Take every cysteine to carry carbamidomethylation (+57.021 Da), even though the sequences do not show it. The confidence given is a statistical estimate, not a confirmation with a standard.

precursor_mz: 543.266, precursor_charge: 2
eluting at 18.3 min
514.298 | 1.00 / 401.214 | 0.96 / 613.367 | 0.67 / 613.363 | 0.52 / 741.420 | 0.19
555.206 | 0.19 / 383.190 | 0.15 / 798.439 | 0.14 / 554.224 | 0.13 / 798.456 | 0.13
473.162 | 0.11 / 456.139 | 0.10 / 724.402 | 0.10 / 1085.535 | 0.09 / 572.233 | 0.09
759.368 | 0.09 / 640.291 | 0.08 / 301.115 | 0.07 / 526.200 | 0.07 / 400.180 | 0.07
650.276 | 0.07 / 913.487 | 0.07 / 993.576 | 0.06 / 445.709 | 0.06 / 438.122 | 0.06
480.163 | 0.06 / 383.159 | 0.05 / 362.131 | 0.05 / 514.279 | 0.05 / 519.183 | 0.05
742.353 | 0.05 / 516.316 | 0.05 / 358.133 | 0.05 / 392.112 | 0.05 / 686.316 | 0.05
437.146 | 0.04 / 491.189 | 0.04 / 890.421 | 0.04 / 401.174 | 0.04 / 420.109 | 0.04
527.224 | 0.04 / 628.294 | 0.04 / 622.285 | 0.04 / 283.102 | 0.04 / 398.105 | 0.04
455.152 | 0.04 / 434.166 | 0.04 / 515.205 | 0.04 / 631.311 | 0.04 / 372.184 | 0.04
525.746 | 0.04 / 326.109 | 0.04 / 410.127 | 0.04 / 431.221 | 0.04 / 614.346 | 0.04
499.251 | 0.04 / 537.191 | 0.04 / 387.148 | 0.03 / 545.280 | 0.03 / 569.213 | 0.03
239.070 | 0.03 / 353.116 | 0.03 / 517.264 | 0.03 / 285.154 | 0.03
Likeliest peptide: GDDGQVLPER (confident, 99%)
Modifications: none
Chemical formula: C44H72N14O18
Calculated monoisotopic mass: 1084.5149 Da
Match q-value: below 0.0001
Protein: Putative acyl-CoA synthetase CCNA_01223 (CCNA_01223, A0A0H3C605)
Location: 399-408
Species: Caulobacter vibrioides
Neutral mass: 1084.517 Da
Annotation:
  285.15 internal GQV
  301.12 internal DGQ
  400.18 internal DGQV
  401.21 y3
  455.15 b5-H2O
  456.14 b5-NH3
  473.16 b5
  514.30 y4
  554.22 b6-H2O
  555.21 b6-NH3
  572.23 b6
  613.37 y5
  724.40 y6-NH3
  741.42 y6
  798.44 y7
  913.49 y8

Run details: The sample material stems from Caulobacter vibrioides NA1000. Sample conditions: strain: NA1000; medium: PYE. The proteins were cleaved with trypsin. For these measurements the instrument was timsTOF Pro.